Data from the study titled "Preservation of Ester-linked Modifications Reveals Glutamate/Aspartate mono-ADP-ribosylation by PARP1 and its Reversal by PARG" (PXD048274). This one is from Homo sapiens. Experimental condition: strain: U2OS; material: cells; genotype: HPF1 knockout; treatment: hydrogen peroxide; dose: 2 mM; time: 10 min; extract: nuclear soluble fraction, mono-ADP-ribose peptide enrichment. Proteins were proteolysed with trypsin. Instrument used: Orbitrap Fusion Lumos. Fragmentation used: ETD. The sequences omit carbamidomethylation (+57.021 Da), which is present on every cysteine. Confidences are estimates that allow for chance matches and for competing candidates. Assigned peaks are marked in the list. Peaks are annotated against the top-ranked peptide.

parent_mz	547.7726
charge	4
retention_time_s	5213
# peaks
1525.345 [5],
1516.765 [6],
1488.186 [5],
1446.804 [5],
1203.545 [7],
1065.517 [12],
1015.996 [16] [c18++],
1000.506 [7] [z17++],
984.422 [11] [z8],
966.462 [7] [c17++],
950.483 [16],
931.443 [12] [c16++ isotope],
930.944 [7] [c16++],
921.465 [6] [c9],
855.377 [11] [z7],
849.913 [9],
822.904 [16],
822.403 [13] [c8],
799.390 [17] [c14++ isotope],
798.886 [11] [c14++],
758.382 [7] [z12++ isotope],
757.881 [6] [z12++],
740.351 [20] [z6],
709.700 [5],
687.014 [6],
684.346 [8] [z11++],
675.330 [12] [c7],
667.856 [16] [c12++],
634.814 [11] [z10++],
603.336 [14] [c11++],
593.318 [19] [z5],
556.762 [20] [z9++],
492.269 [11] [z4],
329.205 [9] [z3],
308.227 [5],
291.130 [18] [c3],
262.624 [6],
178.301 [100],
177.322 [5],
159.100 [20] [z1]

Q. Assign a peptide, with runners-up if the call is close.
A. {"DGTGVVEFVRKEDM[+15.9949]TYAVR": "very high"}